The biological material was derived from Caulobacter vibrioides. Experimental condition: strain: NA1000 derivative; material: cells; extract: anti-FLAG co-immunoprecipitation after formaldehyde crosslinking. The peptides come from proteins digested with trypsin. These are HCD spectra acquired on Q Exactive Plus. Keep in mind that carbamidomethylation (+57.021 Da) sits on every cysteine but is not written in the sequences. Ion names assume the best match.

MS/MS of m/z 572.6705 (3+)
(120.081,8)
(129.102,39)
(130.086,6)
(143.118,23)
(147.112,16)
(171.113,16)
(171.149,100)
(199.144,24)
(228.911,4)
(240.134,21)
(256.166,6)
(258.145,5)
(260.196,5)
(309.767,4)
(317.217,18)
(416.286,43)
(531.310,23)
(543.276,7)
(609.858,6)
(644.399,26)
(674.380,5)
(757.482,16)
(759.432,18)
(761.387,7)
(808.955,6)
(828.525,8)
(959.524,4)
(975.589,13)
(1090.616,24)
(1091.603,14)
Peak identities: 120.081 = immonium F; 129.102 = y1-H2O; 130.086 = y1-NH3; 143.118 = int(GI-CO); 147.112 = y1; 171.113 = int(GI); 171.149 = a2; 199.144 = b2; 240.134 = int(EK-H2O); 256.166 = b3; 258.145 = int(EK); 260.196 = y2; 317.217 = y3; 416.286 = y4; 531.310 = y5; 609.858 = y11++; 644.399 = y6; 674.380 = y12++; 757.482 = y7; 759.432 = y14++; 808.955 = y15++; 828.525 = y8; 959.524 = b9; 975.589 = y9; 1090.616 = y10
Sequences that fit:
  VVGIEKDFAIIDVGLK (prob. 99%)
Elemental formula: C80H134N18O23
Share of listed intensity explained: 93%
Bond coverage: 15 of 15
Protein match: 30S ribosomal protein S1 (CCNA_03702, A0A0H3CCW5)
Residues: 37-52
Protein's organism: Caulobacter vibrioides
Neutral mass: 1714.990 Da
Residues whose order the peaks leave open: none